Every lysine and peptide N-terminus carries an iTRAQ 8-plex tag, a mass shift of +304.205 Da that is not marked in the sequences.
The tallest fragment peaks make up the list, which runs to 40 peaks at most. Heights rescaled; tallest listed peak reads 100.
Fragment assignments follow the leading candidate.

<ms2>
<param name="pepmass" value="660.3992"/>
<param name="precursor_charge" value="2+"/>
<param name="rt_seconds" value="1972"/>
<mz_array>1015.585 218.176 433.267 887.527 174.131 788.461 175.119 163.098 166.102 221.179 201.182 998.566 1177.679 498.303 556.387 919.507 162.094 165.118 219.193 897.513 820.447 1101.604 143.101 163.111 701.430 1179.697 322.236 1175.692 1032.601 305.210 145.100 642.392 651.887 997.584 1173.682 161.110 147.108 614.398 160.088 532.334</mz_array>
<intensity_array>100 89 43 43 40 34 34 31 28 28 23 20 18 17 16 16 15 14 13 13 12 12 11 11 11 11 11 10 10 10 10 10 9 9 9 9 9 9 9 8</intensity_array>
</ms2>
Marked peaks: 175.119 is y1+, 305.210 is tag ion, 433.267 is b1+, 532.334 is b2+, 614.398 is y6+, 651.887 is precursor-NH3++, 701.430 is y7+, 788.461 is y8+, 820.447 is b6+, 887.527 is y9+, 919.507 is b7+, 1015.585 is b8-NH3+, 1032.601 is b8+
Sequences that fit:
#1 QVSSGGVLLR (99%)
Calculated monoisotopic mass: 1318.7876 Da
Explained intensity: 41%
Bond coverage: 8 of 9
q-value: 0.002
Protein: C1QC protein (C1QC, Q1RMH5)
Protein positions: 230-239
Precursor neutral mass: 1318.784 Da
Stretches of unproven order: none

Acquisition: Organism(s): Bos taurus. Experimental condition: material: serum; extract: abundant protein depletion (ProteoMiner), tryptic peptides. Digestion enzyme: trypsin. Acquired on LTQ Orbitrap with HCD.